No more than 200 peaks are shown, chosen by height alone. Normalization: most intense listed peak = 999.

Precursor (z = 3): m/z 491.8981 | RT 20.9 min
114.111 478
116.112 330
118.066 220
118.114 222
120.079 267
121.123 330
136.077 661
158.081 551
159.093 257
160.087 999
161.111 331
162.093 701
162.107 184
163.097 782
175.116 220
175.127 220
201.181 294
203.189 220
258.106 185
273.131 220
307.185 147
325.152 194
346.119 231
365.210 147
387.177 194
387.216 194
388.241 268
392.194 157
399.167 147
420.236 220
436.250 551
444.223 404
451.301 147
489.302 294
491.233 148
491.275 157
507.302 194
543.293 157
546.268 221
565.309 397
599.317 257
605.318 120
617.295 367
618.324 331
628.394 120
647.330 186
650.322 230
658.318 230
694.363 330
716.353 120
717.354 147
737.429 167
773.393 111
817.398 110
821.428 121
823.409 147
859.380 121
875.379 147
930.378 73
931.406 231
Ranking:
* (itraq8)-MYGC(cam)DVGPDR: 0.90
Mods: an iTRAQ 8-plex tag on the N-terminus and carbamidomethylation on C4; Monoisotopic mass: 1472.6695 Da; Explained intensity: 24%; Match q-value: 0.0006; Neutral mass: 1472.672 Da; Stretches of unproven order: G3-C4, G7-D9
Peak identities: 114.111: reporter, 116.112: reporter, 118.114: reporter, 136.077: Y immonium, 175.116: y1, 436.250: b1, 444.223: y4, 543.293: y5, 599.317: b2, 658.318: y6, 875.379: y8, 931.406: b5

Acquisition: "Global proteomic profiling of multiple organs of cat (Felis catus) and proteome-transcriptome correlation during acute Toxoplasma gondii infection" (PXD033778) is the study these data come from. The sample originates from Felis catus. The sample was digested using trypsin. Run on TripleTOF 5600.